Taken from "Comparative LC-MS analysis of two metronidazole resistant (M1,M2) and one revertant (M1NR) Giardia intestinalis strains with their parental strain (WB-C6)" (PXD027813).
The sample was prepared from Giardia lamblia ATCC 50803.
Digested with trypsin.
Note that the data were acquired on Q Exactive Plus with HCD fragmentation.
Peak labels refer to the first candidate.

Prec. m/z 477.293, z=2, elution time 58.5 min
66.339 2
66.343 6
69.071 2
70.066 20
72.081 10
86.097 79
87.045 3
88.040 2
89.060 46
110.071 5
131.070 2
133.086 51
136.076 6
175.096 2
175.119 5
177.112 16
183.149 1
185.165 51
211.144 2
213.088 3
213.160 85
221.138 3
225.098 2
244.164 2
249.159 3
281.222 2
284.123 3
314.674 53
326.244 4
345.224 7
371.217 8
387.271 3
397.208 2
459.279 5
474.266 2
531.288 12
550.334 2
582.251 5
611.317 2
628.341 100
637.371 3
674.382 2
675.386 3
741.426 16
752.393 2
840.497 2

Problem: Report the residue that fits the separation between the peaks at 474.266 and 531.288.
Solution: Between the peaks lies a gap of 57.022, matching glycine (G), for which the residue mass is 57.021.

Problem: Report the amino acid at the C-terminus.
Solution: Arginine, symbol R.

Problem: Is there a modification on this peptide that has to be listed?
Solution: No, none to report.

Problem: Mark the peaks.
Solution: immonium P at 70.066; immonium V at 72.081; immonium L/I at 86.097; y(1) at 175.119; int IP-CO at 183.149; a(2) at 185.165; int IP at 211.144; b(2) at 213.160; int PGE at 284.123; y(6)++ at 314.674; b(3) at 326.244; y(3) at 345.224; y(7)++ at 371.217; int IPGE at 397.208; y(4) at 474.266; y(5) at 531.288; y(6)-NH3 at 611.317; y(6) at 628.341; y(7) at 741.426; y(8) at 840.497

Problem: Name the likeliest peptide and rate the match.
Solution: LVIPGEIGR, probability 0.99

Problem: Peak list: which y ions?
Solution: y1, y3, y4, y5, y6, y7 and y8.